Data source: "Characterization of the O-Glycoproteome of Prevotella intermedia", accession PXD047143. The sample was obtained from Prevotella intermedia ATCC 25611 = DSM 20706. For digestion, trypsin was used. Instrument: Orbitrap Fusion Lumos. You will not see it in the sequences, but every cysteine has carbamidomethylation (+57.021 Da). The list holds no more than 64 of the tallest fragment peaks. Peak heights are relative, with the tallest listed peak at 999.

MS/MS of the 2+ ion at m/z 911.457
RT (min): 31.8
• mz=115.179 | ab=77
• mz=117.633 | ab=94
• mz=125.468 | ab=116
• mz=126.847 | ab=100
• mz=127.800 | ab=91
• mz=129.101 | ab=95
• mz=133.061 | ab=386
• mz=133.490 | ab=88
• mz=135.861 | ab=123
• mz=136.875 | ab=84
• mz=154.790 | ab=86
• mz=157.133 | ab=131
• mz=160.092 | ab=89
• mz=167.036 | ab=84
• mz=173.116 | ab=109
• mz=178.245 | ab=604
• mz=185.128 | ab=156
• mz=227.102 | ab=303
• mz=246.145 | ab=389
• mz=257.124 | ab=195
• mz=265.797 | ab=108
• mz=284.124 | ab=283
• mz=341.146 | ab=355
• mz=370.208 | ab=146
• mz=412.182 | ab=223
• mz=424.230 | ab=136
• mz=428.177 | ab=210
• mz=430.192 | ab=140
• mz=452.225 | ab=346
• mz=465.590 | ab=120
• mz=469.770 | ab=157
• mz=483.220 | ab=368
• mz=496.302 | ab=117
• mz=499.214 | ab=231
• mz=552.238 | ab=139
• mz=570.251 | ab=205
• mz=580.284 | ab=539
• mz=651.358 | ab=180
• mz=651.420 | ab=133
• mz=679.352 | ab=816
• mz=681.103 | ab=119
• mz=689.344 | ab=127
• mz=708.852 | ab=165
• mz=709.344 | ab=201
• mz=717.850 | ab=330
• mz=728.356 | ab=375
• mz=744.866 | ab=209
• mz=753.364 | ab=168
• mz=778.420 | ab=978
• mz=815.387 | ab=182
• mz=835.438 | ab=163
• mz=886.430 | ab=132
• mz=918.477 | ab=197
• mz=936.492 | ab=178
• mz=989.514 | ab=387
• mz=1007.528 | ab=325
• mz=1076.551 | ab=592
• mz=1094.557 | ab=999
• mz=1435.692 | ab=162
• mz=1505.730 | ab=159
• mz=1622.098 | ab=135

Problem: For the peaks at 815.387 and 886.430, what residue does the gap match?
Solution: Difference 71.043, in line with alanine (A) (residue mass 71.037).

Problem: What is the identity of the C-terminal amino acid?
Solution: Asparagine, symbol N.

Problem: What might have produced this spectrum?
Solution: AGSHVQVVGTASPEGGAALN
P(correct): 0.99
Also possible: -

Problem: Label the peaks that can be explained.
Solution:
  1094.56 b12
  778.42 b8
  679.35 b7
  1076.55 b12-18
  580.28 b6
  246.15 y2
  989.51 b11-18
  133.06 y1
  728.36 y8
  483.22 int. PEGGAA
  341.15 int. PEGG
  452.23 b5
  717.85 b16^2
  1007.53 b11
  227.10 int. PE
  284.12 int. PEG
  412.18 int. PEGGA
  709.34 b16-17^2
  918.48 b10-18
  257.12 int. GGAA
  815.39 y9
  651.36 a7
  936.49 b10
  753.36 b17^2
  708.85 b16-18^2
  835.44 b9
  1505.73 b17
  185.13 int. AL
  370.21 y4-18
  424.23 a5
  886.43 y10
  157.13 int. AL-28
  689.34 b15^2

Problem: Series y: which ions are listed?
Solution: y1, y2, y8, y9 and y10.